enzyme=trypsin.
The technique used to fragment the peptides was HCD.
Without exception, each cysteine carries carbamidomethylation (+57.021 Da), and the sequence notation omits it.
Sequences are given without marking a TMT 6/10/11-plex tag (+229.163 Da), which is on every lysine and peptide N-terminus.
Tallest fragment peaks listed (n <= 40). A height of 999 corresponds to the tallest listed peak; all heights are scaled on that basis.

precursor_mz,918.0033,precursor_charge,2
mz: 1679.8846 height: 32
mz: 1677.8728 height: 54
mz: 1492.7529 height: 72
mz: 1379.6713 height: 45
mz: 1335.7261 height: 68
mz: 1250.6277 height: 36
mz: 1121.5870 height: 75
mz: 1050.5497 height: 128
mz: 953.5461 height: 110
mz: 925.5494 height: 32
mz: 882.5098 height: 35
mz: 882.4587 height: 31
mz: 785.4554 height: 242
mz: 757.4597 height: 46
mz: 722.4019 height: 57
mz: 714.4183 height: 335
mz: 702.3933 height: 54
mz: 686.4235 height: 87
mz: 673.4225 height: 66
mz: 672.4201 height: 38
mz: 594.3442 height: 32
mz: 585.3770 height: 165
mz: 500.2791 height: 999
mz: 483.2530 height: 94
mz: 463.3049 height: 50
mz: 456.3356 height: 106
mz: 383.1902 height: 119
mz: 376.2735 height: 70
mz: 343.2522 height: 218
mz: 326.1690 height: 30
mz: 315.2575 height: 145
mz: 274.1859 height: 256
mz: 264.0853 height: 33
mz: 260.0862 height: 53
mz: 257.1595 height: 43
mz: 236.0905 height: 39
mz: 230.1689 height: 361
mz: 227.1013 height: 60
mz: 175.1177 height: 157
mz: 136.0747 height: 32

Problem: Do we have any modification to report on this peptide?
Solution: No reportable modification.

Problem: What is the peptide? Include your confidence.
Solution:
#1 IIEEAPAPGIDPEVR 99%

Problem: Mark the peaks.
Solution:
y1: 175.1177
internal PE: 227.1013
cleaved tag: 230.1689
y2-NH3: 257.1595
y2: 274.1859
a1: 315.2575
internal IDP: 326.1690
b1: 343.2522
internal PGID: 383.1902
b2: 456.3356
y4-NH3: 483.2530
y4: 500.2791
b3: 585.3770
a4: 686.4235
b4: 714.4183
a5: 757.4597
b5: 785.4554
y8: 882.4587
b6: 882.5098
a7: 925.5494
b7: 953.5461
y10: 1050.5497
y11: 1121.5870
y12: 1250.6277
b11: 1335.7261
y13: 1379.6713
y14: 1492.7529

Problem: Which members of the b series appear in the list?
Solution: b1, b2, b3, b4, b5, b6, b7 and b11.

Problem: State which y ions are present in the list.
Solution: y1, y2, y4, y8, y10, y11, y12, y13 and y14.

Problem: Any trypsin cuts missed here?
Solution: None present.